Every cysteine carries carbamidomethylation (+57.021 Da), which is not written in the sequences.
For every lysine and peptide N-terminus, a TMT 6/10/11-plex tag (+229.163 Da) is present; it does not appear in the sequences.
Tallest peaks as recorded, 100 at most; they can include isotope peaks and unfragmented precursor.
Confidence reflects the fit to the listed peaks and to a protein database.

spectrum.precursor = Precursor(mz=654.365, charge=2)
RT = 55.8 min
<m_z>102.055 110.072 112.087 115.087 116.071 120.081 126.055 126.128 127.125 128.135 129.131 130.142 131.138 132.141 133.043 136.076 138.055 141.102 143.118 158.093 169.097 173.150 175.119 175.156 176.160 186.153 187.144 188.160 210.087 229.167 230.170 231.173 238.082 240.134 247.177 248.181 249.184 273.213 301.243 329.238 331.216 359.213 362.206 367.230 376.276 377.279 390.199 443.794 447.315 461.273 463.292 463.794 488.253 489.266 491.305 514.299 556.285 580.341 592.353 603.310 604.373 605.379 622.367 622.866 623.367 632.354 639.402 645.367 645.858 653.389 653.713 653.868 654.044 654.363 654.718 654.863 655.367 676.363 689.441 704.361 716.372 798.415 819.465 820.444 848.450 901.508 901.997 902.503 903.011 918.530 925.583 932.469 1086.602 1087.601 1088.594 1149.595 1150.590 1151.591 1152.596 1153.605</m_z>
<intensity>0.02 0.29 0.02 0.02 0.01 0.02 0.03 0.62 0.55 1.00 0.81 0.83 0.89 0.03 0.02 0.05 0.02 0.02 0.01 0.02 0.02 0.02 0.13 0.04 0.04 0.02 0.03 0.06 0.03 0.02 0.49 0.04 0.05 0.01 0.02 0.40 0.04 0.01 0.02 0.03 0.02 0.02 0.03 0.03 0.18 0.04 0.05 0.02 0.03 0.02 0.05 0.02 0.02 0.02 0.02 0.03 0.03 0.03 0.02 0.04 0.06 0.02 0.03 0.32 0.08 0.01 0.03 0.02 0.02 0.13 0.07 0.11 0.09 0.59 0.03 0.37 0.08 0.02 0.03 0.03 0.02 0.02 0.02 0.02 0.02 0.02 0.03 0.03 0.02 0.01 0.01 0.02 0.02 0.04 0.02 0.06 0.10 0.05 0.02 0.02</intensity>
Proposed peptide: CVNTPMK
Match confidence: fairly confident, 90%
Modified residues: only the fixed ones
Calculated monoisotopic mass: 1306.7143 Da
Bonds covered: 5 of 6
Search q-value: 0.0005
Interpreted peaks: 376.276 is y1; 604.373 is y3; 819.465 is y5; 918.530 is y6; 390.199 is b1; 489.266 is b2; 603.310 is b3; 704.361 is b4; 932.469 is b6; 901.508 is y6-NH3; 362.206 is a1; 461.273 is a2; 676.363 is a4; 645.367 is precursor-H2O(2+); 645.858 is precursor-NH3(2+); 654.363 is precursor(2+); 133.043 is imm(C(cam)); 230.170 is tag ion; 126.128 is reporter; 127.125 is reporter; 128.135 is reporter; 129.131 is reporter; 130.142 is reporter; 131.138 is reporter; 132.141 is reporter iso1; 231.173 is tag ion iso1; 377.279 is y1 iso1; 605.379 is y3 iso1; 654.863 is precursor(2+) iso1; 655.367 is precursor(2+) iso2

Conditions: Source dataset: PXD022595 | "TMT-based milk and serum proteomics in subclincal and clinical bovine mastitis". The specimen is from Bos taurus. Sample conditions: material: serum. The protease here was trypsin. For these measurements the instrument was Q Exactive.